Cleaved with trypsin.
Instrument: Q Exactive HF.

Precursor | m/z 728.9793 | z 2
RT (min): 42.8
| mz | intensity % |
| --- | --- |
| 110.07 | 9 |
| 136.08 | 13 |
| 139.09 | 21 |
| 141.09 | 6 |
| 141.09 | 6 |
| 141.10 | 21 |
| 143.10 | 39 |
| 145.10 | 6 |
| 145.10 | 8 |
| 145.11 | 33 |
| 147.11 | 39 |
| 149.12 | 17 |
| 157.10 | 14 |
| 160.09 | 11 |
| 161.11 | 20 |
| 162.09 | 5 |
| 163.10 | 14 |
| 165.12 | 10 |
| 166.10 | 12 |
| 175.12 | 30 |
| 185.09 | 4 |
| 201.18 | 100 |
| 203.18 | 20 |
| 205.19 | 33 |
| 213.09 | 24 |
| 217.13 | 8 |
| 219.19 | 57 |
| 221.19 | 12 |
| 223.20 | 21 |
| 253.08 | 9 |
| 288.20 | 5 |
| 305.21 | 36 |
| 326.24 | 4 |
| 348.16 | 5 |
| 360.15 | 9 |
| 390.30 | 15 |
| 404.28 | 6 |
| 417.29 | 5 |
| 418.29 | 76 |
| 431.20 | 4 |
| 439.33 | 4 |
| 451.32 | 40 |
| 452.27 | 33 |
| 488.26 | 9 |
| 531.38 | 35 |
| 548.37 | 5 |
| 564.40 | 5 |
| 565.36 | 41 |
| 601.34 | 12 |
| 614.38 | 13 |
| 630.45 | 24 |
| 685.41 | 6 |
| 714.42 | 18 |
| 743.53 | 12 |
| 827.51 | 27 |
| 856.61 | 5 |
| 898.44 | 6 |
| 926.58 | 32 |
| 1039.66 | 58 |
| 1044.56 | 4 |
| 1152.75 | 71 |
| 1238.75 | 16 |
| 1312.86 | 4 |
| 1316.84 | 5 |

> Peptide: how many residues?
Its length is 10 residues.

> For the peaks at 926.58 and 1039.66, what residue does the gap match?
Here the gap is 113.08, a match for leucine or isoleucine (L/I) with its residue mass of 113.08.

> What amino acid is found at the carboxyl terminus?
Arginine, R.

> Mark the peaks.
175.12 y1 +R
488.26 y4 +QAN
601.34 y5 +L
714.42 y6 +L
827.51 y7 +I
926.58 y8 +V
1039.66 y9 +L
418.29 b1 +[iTRAQ8plex]-L
531.38 b2 +L
630.45 b3 +V
743.53 b4 +I
856.61 b5 +L
390.30 a1
326.24 internal LVI
439.33 internal LVIL
305.21 tag ion

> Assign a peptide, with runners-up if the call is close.
[iTRAQ8plex]-LLVILLQANR
Assignment confidence: almost certain, 99%
Next best: none in contention

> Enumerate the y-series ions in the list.
y1, y4, y5, y6, y7, y8 and y9.

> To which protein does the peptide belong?
Annexin (A0A3Q1G655), residues 152 to 161.

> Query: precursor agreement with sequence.
Against the calculated m/z of 728.9795, the error is -0.2 ppm.

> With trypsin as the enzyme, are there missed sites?
None.